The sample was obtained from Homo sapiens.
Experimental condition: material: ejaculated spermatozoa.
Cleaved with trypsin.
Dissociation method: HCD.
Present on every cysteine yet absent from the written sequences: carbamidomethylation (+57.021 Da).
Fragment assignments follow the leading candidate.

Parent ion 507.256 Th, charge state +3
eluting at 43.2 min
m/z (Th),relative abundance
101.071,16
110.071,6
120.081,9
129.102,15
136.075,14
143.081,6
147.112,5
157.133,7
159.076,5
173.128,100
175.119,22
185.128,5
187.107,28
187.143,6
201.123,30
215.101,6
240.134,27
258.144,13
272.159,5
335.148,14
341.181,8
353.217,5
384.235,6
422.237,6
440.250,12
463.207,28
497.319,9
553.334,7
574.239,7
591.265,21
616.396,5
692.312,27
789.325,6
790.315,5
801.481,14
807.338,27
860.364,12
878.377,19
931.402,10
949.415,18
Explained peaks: Imm-Q at 101.071, int AA at 143.081, int LA-CO at 157.133, int AS at 159.076, a2 at 173.128, y1 at 175.119, int LA at 185.128, int SV at 187.107, b2 at 201.123, int VAS-H2O at 240.134, int VAS at 258.144, b3 at 272.159, y2 at 335.148, b4-H2O at 341.181, b5-H2O at 440.250, y3 at 463.207, b6-H2O at 553.334, y4-NH3 at 574.239, y4 at 591.265, y5 at 692.312, y6-H2O at 789.325, y6-NH3 at 790.315, y6 at 807.338, y7-H2O at 860.364, y7 at 878.377, y8-H2O at 931.402, y8 at 949.415
Possible sequences:
1. TVASVLAADTQQCR (confidence 99%)
Molecular formula: C61H106N20O23S
Monoisotopic mass: 1518.7460 Da
Protein: Fibrous sheath-interacting protein 2 (FSIP2, Q5CZC0)
Residues: 19-32
Taxon: Homo sapiens
Neutral mass: 1518.746 Da